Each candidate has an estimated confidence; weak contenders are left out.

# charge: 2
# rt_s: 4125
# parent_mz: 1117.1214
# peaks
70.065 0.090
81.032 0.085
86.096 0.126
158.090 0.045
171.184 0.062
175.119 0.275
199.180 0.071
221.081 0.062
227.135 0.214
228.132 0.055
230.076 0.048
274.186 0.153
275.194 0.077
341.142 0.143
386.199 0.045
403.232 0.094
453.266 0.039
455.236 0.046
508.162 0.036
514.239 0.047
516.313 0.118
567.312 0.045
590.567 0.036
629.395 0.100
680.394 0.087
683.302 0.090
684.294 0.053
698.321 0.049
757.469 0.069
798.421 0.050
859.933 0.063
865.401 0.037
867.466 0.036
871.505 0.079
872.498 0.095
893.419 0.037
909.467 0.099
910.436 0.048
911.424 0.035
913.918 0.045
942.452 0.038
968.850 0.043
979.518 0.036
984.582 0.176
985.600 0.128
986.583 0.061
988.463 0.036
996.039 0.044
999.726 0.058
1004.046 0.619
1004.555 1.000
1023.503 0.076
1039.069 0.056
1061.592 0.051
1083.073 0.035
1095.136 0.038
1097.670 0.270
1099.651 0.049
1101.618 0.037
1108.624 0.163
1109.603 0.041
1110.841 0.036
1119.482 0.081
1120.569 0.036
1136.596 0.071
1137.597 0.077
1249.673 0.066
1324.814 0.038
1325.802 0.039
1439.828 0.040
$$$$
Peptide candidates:
1. LLPENLNDNIIINQLLEVR - 99%
Modified residues: none | Share of listed intensity explained: 67% | Backbone bonds with an ion: 16 of 18 | Protein: PhoH family protein (PP_1291, Q88NC1) | Position in protein: 111-129 | Taxon: Pseudomonas putida | Observed mass: 2232.228 Da
Matched peaks:
- 1004.555: y17++ isotope
- 1004.046: y17++
- 175.119: y1
- 1097.670: y9
- 984.582: y8
- 1108.624: precursor-NH3++
- 274.186: y2
- 341.142: int PEN
- 86.096: immonium L/I
- 516.313: y4
- 629.395: y5
- 909.467: b8
- 403.232: y3
- 683.302: int PENLND
- 70.065: immonium P
- 680.394: b6
- 871.505: y7
- 1137.597: b10 isotope
- 1023.503: b9
- 1136.596: b10
- 199.180: a2
- 757.469: y6
- 1249.673: b11
- 228.132: int NL
- 230.076: int ND
- 386.199: y3-NH3
- 158.090: y1-NH3
- 567.312: b5
- 1439.828: y12
- 453.266: b4
- 1324.814: y11

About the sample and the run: Organism: Pseudomonas putida KT2440. Recorded for this sample: strain: KT2440; material: cell pellet; time: 10 hours. Enzyme: trypsin. The instrument used was 6550 iFunnel Q-TOF LC/MS.